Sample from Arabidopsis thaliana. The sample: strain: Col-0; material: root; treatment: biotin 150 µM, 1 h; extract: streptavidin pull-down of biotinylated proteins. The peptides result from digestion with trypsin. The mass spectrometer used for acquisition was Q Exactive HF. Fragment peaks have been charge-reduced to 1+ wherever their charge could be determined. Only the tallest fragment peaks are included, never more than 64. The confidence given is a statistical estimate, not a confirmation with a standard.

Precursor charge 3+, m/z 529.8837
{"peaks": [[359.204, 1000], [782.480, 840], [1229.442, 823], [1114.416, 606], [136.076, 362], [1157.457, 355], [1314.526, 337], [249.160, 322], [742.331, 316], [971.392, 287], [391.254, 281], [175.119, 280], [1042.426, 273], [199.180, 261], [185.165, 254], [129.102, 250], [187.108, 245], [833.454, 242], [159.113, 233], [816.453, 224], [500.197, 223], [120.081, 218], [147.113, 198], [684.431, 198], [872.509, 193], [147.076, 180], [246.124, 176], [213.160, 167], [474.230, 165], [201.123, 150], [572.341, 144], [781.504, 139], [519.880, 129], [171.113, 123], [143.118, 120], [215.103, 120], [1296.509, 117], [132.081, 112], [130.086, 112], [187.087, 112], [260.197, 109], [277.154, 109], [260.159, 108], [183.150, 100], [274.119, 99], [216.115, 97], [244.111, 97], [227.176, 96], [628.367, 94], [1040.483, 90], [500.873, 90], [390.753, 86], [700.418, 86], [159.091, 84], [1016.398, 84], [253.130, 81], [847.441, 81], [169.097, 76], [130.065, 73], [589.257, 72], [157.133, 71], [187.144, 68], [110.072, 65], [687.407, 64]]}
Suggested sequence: SWANLYPEDDPSR with a calcium ion in place of two protons (+37.947 Da) (unlocalised)
Confidence: 40%
Other possibilities: something unlisted [60%]
Identified fragments: Y immonium (136.076) | W immonium (159.091) | y1 (175.119) | a2 (246.124) | b2 (274.119) | y3 (359.204) | y4 (474.230) | y12+++ (500.873) | y5 (589.257) | b9 (1114.416) | b10 (1229.442) | y11-H2O (1296.509) | y11 (1314.526)